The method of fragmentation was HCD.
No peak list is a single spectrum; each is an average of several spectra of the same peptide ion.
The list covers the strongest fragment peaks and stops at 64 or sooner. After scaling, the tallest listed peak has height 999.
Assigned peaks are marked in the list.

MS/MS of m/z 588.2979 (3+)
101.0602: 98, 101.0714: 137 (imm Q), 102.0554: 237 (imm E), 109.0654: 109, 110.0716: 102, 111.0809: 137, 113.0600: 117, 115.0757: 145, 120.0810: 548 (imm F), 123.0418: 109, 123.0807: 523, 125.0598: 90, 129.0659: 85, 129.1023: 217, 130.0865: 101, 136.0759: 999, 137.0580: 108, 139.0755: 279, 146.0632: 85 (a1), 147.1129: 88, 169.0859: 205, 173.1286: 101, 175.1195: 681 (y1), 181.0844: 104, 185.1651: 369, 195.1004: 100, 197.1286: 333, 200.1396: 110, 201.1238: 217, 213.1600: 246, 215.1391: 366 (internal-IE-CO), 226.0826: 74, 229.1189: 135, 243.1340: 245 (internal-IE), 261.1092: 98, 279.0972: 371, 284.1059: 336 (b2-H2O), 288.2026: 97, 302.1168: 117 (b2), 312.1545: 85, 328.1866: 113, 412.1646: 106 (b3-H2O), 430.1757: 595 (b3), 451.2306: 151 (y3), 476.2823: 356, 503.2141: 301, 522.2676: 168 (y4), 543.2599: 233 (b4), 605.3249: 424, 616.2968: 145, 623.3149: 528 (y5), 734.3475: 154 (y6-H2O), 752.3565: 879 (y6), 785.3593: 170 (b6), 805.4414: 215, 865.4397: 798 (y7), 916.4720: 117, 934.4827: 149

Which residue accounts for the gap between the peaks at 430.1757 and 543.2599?
Peak-to-peak difference 113.0842; matches leucine or isoleucine (L/I), residue mass 113.0841.

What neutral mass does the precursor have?
It is 1761.872 Da, since (m/z − 1.00728) × 3 gives that value.

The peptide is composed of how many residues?
14 amino acid residues.

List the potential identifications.
(ac)-MQQLQNIIETAFER
Posterior probability: 0.99

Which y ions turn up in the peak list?
y1, y3, y4, y5, y6 and y7.

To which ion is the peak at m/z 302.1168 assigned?
The m/z 302.1168 peak is b2, meaning the first 2 residues (MQ), charge 1+.

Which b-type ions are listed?
b2, b3, b4 and b6.